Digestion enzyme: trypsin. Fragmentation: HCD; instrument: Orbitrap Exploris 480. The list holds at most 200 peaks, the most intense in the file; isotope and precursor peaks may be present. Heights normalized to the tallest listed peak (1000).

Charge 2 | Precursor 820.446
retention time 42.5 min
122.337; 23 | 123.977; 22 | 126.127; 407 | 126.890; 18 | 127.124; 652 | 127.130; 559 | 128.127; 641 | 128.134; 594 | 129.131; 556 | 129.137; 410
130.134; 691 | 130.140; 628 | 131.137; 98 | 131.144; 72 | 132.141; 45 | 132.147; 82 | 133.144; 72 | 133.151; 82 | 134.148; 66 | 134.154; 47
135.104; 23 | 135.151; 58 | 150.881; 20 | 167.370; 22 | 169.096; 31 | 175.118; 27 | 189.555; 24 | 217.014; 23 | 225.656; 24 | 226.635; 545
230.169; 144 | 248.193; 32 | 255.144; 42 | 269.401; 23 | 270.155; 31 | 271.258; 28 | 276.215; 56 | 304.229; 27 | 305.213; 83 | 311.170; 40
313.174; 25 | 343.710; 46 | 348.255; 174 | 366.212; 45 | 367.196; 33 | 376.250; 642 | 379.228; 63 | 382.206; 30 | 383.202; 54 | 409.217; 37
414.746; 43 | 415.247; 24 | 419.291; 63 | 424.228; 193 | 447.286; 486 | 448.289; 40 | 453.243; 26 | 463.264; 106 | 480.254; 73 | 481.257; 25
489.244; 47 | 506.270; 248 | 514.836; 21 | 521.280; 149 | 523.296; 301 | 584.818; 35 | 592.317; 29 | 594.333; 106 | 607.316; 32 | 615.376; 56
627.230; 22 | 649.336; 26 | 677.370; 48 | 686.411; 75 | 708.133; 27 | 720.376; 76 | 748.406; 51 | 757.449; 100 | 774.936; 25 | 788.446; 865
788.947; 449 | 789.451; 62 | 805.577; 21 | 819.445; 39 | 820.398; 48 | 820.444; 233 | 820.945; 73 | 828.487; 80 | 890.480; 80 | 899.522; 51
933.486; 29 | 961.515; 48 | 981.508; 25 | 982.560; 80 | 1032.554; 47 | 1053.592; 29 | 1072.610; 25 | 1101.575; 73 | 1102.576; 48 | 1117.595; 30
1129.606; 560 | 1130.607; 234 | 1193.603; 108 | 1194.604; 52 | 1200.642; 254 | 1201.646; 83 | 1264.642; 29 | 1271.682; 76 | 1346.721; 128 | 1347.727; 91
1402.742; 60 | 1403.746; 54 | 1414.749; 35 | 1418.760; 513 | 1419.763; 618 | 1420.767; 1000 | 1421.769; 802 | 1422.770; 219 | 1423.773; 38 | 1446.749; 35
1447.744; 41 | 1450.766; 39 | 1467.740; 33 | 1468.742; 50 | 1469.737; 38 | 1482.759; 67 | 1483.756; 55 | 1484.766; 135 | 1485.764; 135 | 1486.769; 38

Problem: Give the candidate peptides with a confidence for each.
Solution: [TMTpro]-AAPAAAAAM[Oxidation]APPGPR
Confidence in the match: 99%

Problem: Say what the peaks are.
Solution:
| m/z | ion |
|---|---|
| 175.118 | y1 |
| 523.296 | y5 |
| 594.333 | y6 |
| 1193.603 | y13 |
| 1264.642 | y14 |
| 376.250 | b1 |
| 447.286 | b2 |
| 615.376 | b4 |
| 686.411 | b5 |
| 757.449 | b6 |
| 828.487 | b7 |
| 899.522 | b8 |
| 1117.595 | b10 |
| 255.144 | y2-NH3 |
| 409.217 | y4-NH3 |
| 506.270 | y5-NH3 |
| 677.370 | y7-CH4SO |
| 748.406 | y8-CH4SO |
| 819.445 | y9-CH4SO |
| 890.480 | y10-CH4SO |
| 961.515 | y11-CH4SO |
| 1032.554 | y12-CH4SO |
| 1129.606 | y13-CH4SO |
| 1200.642 | y14-CH4SO |
| 982.560 | b9-CH4SO |
| 1053.592 | b10-CH4SO |
| 348.255 | a1 |
| 419.291 | a2 |
| 788.446 | precursor-CH4SO²⁺ |
| 820.444 | precursor²⁺ |
| 311.170 | int(APAA) |
| 382.206 | int(PAAAA) |
| 453.243 | int(PAAAAA) |
| 305.213 | tag ion |
| 126.127 | reporter ion |
| 127.124 | reporter ion |
| 127.130 | reporter ion |
| 128.127 | reporter ion |
| 128.134 | reporter ion |
| 129.131 | reporter ion |
| 129.137 | reporter ion |
| 130.134 | reporter ion |
| 130.140 | reporter ion |
| 131.137 | reporter ion |
| 131.144 | reporter ion |
| 132.141 | reporter ion |
| 132.147 | reporter ion |
| 133.144 | reporter ion |
| 133.151 | reporter ion |
| 134.148 | reporter ion |
| 134.154 | reporter ion |
| 135.151 | reporter ion |
| 448.289 | b2 isotope |
| 788.947 | precursor-CH4SO²⁺ isotope |
| 789.451 | precursor-CH4SO²⁺ 2nd isotope |
| 820.945 | precursor²⁺ isotope |
| 1130.607 | y13-CH4SO isotope |
| 1194.604 | y13 isotope |
| 1201.646 | y14-CH4SO isotope |

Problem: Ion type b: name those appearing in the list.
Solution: b1, b2, b4, b5, b6, b7, b8 and b10.